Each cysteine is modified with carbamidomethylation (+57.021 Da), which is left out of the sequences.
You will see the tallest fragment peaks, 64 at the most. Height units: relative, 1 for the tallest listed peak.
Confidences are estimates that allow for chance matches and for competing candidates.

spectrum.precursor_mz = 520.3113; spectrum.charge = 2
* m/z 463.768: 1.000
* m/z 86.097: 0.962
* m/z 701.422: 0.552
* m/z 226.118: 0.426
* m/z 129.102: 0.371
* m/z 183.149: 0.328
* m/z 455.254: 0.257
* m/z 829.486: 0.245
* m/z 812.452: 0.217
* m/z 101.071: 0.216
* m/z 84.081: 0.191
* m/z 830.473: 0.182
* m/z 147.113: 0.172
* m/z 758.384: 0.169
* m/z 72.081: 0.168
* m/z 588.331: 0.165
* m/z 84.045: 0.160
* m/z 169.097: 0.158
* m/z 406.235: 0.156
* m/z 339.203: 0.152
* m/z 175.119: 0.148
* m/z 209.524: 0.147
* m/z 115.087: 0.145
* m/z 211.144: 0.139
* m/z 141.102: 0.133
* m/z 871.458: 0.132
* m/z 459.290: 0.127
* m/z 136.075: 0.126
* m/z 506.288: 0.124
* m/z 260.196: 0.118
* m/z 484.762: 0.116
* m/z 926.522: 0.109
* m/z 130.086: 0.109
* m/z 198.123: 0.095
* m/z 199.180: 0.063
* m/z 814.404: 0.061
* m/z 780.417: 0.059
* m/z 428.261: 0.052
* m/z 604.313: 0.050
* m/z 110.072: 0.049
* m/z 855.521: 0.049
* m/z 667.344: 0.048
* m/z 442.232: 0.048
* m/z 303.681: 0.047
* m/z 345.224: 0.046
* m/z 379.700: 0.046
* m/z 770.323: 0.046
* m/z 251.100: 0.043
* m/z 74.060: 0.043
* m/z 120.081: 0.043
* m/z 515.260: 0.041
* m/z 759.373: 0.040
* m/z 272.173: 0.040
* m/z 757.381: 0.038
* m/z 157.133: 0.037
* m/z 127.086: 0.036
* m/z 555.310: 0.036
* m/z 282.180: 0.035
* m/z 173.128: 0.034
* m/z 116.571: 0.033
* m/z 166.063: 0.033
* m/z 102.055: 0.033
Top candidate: LPQLEAQLK (confident)
Modified residues: none; Chemical formula: C47H82N12O14; Calculated mass: 1038.6073 Da; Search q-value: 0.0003; Residues the ladder does not order: A6-Q7
Annotation: 147.113 -> y1 | 260.196 -> y2 | 459.290 -> y4 | 588.331 -> y5 | 701.422 -> y6 | 829.486 -> y7 | 926.522 -> y8 | 463.768 -> y8^2+ | 211.144 -> b2 | 339.203 -> b3 | 780.417 -> b7 | 129.102 -> y1-18 | 130.086 -> y1-17 | 812.452 -> y7-17 | 406.235 -> y7-18^2+ | 455.254 -> y8-17^2+ | 183.149 -> a2 | 198.123 -> PQ-28 internal | 226.118 -> PQ internal | 442.232 -> QLEA internal | 667.344 -> PQLEAQ internal | 84.045 -> immonium E-18 | 84.081 -> immonium K-17 | 86.097 -> immonium L/I | 101.071 -> immonium Q | 102.055 -> immonium E

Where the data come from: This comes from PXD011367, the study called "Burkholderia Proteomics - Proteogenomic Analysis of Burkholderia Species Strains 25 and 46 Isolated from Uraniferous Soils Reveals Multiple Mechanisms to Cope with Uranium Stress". The sample originates from Burkholderia sp. H5.7(2011). Conditions of this sample: strain: SRS-46; genome: SAMN08567954; material: cells; treatment: untreated (no uranium); dose: 0 µM uranium; time: 1 day; medium: 4 M medium with 0.04% yeast extract. Digestion: trypsin. The instrument was Q Exactive.